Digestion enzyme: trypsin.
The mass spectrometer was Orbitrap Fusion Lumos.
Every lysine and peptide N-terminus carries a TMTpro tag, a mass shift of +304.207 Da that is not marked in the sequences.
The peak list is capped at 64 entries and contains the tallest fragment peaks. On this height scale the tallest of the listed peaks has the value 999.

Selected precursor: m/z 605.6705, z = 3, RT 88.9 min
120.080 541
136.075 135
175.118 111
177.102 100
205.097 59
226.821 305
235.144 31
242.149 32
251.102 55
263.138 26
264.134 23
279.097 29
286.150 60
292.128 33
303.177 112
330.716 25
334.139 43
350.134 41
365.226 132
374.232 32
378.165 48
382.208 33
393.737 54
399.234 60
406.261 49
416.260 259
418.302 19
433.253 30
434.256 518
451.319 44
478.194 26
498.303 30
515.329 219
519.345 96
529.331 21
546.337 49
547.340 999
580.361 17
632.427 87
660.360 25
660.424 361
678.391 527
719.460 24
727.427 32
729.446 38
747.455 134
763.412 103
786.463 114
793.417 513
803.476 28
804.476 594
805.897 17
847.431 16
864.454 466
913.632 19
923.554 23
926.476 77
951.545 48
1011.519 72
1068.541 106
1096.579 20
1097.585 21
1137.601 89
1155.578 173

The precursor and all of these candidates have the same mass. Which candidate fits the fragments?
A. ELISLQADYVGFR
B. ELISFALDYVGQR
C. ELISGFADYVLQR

C: ELISGFADYVLQR. Matched b and y ion counts: 7 for A, 8 for B and 17 for C.

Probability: 99%
Explained peaks: 120.080 imm. F | 136.075 imm. Y | 175.118 y(1) | 177.102 int GF-CO | 205.097 int GF | 235.144 int YV-CO | 242.149 int LQ | 251.102 int DY-CO | 263.138 int YV | 279.097 int DY | 286.150 y(2)-NH3 | 292.128 int SGF | 303.177 y(2) | 334.139 int FAD | 350.134 int ADY | 378.165 int DYV | 399.234 y(3)-NH3 | 406.261 a(1) | 416.260 y(3) | 434.256 b(1) | 498.303 y(4)-NH3 | 515.329 y(4) | 519.345 a(2) | 529.331 b(2)-H2O | 547.340 b(2) | 632.427 a(3) | 660.424 b(3) | 678.391 y(5) | 719.460 a(4) | 729.446 b(4)-H2O | 747.455 b(4) | 786.463 b(5)-H2O | 793.417 y(6) | 804.476 b(5) | 847.431 y(7)-NH3 | 864.454 y(7) | 923.554 a(6) | 951.545 b(6) | 1011.519 y(8) | 1068.541 y(9) | 1137.601 b(8) | 1155.578 y(10)